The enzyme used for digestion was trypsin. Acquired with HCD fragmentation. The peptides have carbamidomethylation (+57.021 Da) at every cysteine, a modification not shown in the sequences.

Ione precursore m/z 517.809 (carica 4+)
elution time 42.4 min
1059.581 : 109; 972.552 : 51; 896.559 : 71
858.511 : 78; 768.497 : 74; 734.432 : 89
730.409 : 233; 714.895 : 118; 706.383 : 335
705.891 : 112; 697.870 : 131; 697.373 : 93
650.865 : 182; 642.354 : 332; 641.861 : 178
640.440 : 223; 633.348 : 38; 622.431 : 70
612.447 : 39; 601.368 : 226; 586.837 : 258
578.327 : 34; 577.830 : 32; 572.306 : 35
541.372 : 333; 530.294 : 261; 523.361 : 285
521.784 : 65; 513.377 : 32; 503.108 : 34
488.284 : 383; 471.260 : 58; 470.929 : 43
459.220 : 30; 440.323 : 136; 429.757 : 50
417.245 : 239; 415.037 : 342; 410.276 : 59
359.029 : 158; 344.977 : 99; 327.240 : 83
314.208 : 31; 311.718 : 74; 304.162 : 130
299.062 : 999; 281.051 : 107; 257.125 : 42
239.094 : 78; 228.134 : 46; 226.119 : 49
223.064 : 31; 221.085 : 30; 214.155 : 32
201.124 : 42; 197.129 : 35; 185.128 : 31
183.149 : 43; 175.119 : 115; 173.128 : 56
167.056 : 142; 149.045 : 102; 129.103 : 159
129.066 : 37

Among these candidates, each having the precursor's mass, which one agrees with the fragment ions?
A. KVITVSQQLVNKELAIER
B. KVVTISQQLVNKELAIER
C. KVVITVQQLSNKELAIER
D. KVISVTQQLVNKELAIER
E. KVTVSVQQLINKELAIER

KVVITVQQLSNKELAIER (C). A count of matched b and y ions gives 11 for A, 12 for B, 21 for C, 10 for D and 10 for E.

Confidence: 0.99
Fragment annotation: 175.119 y(1)+ | 304.162 y(2)+ | 417.245 y(3)+ | 488.284 y(4)+ | 601.368 y(5)+ | 730.409 y(6)+ | 858.511 y(7)+ | 429.757 y(7)++ | 972.552 y(8)+ | 1059.581 y(9)+ | 530.294 y(9)++ | 586.837 y(10)++ | 650.865 y(11)++ | 714.895 y(12)++ | 327.240 b(3)+ | 440.323 b(4)+ | 541.372 b(5)+ | 640.440 b(6)+ | 768.497 b(7)+ | 896.559 b(8)+ | 734.432 b(13)++ | 471.260 y(4)-NH3+ | 521.784 y(9)-NH3++ | 577.830 y(10)-H2O++ | 578.327 y(10)-NH3++ | 641.861 y(11)-H2O++ | 642.354 y(11)-NH3++ | 705.891 y(12)-H2O++ | 706.383 y(12)-NH3++ | 523.361 b(5)-H2O+ | 622.431 b(6)-H2O+ | 311.718 b(6)-H2O++ | 513.377 a(5)+ | 612.447 a(6)+ | 173.128 internal-TV-CO | 185.128 internal-LA | 201.124 internal-TV | 228.134 internal-VQ | 257.125 internal-QQ | 314.208 internal-VIT | 459.220 internal-SNKE